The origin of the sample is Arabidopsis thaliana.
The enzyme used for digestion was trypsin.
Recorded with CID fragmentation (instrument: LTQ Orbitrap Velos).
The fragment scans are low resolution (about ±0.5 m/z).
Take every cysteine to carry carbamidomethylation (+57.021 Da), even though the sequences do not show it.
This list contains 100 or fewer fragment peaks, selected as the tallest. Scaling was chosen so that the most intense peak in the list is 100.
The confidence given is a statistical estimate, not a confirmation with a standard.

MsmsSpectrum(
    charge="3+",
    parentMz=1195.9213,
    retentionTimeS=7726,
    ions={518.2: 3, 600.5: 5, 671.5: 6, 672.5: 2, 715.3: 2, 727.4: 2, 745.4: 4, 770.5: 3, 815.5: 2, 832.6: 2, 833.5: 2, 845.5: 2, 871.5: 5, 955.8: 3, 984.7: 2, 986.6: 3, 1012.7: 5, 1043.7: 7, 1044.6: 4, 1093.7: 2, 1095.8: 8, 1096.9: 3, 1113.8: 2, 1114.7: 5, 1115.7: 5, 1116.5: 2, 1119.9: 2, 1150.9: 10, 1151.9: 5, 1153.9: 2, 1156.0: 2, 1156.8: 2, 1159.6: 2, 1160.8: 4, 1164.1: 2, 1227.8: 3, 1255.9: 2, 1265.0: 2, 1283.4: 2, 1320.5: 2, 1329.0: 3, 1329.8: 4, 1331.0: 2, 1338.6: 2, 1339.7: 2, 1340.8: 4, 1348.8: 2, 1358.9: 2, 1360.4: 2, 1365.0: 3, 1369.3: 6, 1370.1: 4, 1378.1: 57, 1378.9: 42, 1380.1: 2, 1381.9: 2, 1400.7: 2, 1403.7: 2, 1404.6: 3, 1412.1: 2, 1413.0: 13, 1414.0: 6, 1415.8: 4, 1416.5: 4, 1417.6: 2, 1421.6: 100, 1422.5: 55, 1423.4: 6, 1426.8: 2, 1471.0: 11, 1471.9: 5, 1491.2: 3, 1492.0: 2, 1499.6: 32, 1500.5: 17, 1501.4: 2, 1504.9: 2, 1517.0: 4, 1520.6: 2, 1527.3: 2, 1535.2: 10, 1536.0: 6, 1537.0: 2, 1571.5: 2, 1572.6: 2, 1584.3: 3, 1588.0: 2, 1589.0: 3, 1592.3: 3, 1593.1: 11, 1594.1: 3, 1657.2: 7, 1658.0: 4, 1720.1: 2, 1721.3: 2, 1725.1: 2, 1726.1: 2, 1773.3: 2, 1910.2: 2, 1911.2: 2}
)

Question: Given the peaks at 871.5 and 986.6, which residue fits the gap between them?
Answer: Subtraction gives 115.1, which matches the residue mass of aspartate (D) (115.0).

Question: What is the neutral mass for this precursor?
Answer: That works out to 3584.742 Da: (m/z − 1.00728) × 3.

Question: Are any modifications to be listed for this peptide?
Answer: Negative.

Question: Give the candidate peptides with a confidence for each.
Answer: CLEDAGVSPEEVNYINAHATSTLAGDLAEINAIK [0.99]

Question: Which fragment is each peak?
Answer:
b4: 518.2
b7: 745.4
y8: 871.5
y9: 986.6
y10: 1043.7
y10 iso1: 1044.6
y11: 1114.7
y22++: 1150.9
y26++: 1378.1
y27-NH3++: 1413.0
y14: 1415.8
y27++: 1421.6
y28++: 1471.0
y29++: 1499.6
y30++: 1535.2
b30++: 1571.5
y31++: 1592.3
y19: 1910.2
y19 iso1: 1911.2